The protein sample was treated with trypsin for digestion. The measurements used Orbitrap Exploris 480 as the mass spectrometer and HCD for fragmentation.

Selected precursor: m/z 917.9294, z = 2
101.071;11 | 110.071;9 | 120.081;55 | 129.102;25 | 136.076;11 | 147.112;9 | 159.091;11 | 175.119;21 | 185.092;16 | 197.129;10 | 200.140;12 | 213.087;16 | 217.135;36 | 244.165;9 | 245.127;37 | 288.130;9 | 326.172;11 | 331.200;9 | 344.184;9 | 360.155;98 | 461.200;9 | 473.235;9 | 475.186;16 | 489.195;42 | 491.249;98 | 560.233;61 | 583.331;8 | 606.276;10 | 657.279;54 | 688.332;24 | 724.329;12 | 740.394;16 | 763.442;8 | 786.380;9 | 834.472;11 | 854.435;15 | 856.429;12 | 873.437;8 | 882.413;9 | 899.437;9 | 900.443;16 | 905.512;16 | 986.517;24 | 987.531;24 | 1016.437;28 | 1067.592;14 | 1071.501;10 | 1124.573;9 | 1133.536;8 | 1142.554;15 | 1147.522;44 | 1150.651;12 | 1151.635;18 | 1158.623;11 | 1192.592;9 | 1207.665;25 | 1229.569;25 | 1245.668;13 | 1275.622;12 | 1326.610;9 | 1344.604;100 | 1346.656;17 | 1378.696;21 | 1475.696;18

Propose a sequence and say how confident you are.
1) DPFEAKPGTQASDPFDL - high, 99%

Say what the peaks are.
m/z 491.249: y(4)
m/z 606.276: y(5)
m/z 1147.522: y(11)
m/z 1275.622: y(12)
m/z 1346.656: y(13)
m/z 1475.696: y(14)
m/z 213.087: b(2)
m/z 360.155: b(3)
m/z 489.195: b(4)
m/z 560.233: b(5)
m/z 688.332: b(6)
m/z 1071.501: b(10)
m/z 1142.554: b(11)
m/z 1229.569: b(12)
m/z 1344.604: b(13)
m/z 473.235: y(4)-H2O
m/z 185.092: a(2)
m/z 461.200: a(4)
m/z 200.140: int. AK
m/z 217.135: int. PF-CO
m/z 245.127: int. PF
m/z 101.071: imm(Q)
m/z 120.081: imm(F)

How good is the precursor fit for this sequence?
The m/z calculates to 917.9283, so the error is +1.2 ppm.

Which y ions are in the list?
y4, y5, y11, y12, y13 and y14.

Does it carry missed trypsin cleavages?
No.

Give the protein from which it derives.
Uncharacterized protein (RL0552, Q1MLV7, Rhizobium johnstonii), residues 166 to 182 (not unique: other genes encoding it, 3).